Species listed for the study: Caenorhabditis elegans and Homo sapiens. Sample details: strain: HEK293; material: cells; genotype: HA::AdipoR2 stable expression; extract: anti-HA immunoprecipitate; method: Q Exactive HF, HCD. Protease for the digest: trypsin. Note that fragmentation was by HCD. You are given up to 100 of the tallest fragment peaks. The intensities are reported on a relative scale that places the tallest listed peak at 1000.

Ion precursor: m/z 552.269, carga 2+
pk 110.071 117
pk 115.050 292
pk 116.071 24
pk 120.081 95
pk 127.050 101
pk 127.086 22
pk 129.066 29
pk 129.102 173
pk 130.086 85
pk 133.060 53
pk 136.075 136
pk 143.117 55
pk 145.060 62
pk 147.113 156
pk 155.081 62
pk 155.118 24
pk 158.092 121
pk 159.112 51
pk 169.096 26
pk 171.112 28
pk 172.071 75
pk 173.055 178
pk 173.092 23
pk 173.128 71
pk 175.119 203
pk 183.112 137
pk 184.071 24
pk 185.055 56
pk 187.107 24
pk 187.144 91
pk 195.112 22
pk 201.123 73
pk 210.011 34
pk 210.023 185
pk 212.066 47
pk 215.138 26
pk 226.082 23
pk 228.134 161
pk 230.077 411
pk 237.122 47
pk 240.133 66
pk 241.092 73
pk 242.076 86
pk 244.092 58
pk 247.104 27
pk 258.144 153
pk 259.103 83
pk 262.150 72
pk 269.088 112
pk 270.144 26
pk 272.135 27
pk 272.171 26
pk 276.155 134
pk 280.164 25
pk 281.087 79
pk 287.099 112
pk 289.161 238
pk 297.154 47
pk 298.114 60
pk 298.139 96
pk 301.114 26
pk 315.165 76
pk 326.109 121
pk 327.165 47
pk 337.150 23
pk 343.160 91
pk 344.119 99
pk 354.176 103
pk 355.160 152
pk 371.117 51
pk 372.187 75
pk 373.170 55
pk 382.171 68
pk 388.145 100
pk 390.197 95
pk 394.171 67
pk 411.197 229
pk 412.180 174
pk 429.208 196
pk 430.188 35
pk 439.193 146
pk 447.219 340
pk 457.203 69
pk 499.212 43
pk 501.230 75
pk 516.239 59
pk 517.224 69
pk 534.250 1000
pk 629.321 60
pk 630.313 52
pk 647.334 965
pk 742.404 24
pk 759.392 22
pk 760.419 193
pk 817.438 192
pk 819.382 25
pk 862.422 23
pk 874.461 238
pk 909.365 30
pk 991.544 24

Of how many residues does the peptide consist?
It contains 9 residues.

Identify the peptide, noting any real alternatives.
NDNLEKENK - probable, 95%

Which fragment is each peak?
  147.113 y(1)
  390.197 y(3)
  647.334 y(5)
  760.419 y(6)
  874.461 y(7)
  230.077 b(2)
  344.119 b(3)
  457.203 b(4)
  129.102 y(1)-H2O
  130.086 y(1)-NH3
  372.187 y(3)-H2O
  373.170 y(3)-NH3
  629.321 y(5)-H2O
  630.313 y(5)-NH3
  315.165 y(5)-H2O(2+)
  742.404 y(6)-H2O
  212.066 b(2)-H2O
  326.109 b(3)-H2O
  439.193 b(4)-H2O
  429.208 a(4)
  343.160 int DNL
  501.230 int EKEN